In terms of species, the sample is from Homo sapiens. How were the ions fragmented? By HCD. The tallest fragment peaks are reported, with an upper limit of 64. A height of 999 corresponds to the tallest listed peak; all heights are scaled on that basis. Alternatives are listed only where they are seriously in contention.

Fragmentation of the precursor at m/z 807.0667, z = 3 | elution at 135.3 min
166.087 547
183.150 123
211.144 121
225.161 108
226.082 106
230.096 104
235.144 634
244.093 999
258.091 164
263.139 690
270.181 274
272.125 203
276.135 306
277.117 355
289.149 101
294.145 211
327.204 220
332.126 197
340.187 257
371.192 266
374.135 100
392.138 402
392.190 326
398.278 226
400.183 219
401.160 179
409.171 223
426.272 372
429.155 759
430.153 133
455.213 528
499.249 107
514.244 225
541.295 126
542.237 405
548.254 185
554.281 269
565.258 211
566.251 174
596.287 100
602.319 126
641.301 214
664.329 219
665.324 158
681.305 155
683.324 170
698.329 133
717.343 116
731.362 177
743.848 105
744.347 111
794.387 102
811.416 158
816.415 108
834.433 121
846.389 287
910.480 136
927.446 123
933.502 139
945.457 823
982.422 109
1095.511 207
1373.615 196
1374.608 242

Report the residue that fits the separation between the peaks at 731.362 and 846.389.
The residue matching the gap of 115.027 is aspartate (D), residue mass 115.027.

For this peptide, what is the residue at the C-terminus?
F (phenylalanine).

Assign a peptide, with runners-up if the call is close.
{"YVEPIEDVPC(+57.02)GNIVGLVGVDQF": "99%"}

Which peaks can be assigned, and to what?
166.087 is y1; 235.144 is a2; 263.139 is b2; 270.181 is int. IVG; 272.125 is int. GVD; 276.135 is y2-H2O; 277.117 is y2-NH3; 294.145 is y2; 327.204 is int. NIV; 340.187 is int. EPI; 371.192 is int. VGVD; 400.183 is int. GVDQ; 409.171 is y3; 429.155 is int. PC(+57.02)GN; 455.213 is int. PIED; 542.237 is int. PC(+57.02)GNI; 554.281 is int. PIEDV; 565.258 is y5; 602.319 is b5; 664.329 is y6; 731.362 is b6; 834.433 is y8; 846.389 is b7; 927.446 is b8-H2O; 933.502 is y9; 945.457 is b8; 1373.615 is b12; 1374.608 is b12 isotope

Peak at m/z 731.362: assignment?
At m/z 731.362: b6, corresponding to the first 6 residues (YVEPIE), charge 1+.